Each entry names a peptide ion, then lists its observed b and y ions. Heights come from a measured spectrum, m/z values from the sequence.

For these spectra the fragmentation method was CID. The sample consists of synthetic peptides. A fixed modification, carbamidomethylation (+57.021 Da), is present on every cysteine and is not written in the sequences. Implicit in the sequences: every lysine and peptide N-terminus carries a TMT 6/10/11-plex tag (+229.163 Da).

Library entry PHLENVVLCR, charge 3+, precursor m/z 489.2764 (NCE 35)
mz:175.119 y:15 id:y1
mz:232.645 y:5 id:b2^2
mz:289.187 y:12 id:b3^2
mz:335.150 y:8 id:y2
mz:353.708 y:58 id:b4^2
mz:410.729 y:80 id:b5^2
mz:445.232 y:5 id:y7^2
mz:448.234 y:35 id:y3
mz:460.264 y:100 id:b6^2
mz:464.282 y:30 id:b2
mz:501.774 y:5 id:y8^2
mz:509.798 y:12 id:b7^2
mz:547.302 y:65 id:y4
mz:577.366 y:8 id:b3
mz:646.370 y:35 id:y5
mz:706.409 y:5 id:b4
mz:760.413 y:20 id:y6
mz:820.451 y:5 id:b5
mz:889.456 y:5 id:y7

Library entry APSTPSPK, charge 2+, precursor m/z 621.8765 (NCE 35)
mz:301.207 y:58 id:b1
mz:329.210 y:1 id:y4^2
mz:376.276 y:6 id:y1
mz:379.734 y:2 id:y5^2
mz:398.260 y:3 id:b2
mz:471.777 y:5 id:y7^2
mz:473.328 y:44 id:y2
mz:485.292 y:6 id:b3
mz:560.361 y:5 id:y3
mz:586.340 y:27 id:b4
mz:657.413 y:54 id:y4
mz:758.461 y:7 id:y5
mz:770.425 y:15 id:b6
mz:845.493 y:5 id:y6
mz:867.477 y:1 id:b7
mz:942.546 y:100 id:y7

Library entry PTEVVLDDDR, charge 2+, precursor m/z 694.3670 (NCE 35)
mz:290.146 y:67 id:y2
mz:405.173 y:28 id:y3
mz:428.271 y:4 id:b2
mz:520.200 y:3 id:y4
mz:557.313 y:21 id:b3
mz:633.284 y:4 id:y5
mz:656.382 y:26 id:b4
mz:732.352 y:6 id:y6
mz:755.450 y:28 id:b5
mz:831.421 y:15 id:y7
mz:868.534 y:17 id:b6
mz:960.463 y:3 id:y8
mz:983.561 y:56 id:b7
mz:1061.511 y:3 id:y9
mz:1098.588 y:100 id:b8
mz:1213.615 y:34 id:b9

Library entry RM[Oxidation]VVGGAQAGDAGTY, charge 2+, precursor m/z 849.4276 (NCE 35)
mz:458.765 y:5 id:b7^2
mz:586.824 y:5 id:b10^2
mz:644.337 y:100 id:b11^2
mz:679.856 y:9 id:b12^2
mz:708.367 y:32 id:b13^2
mz:731.444 y:5 id:b4
mz:758.891 y:50 id:b14^2
mz:916.524 y:9 id:b7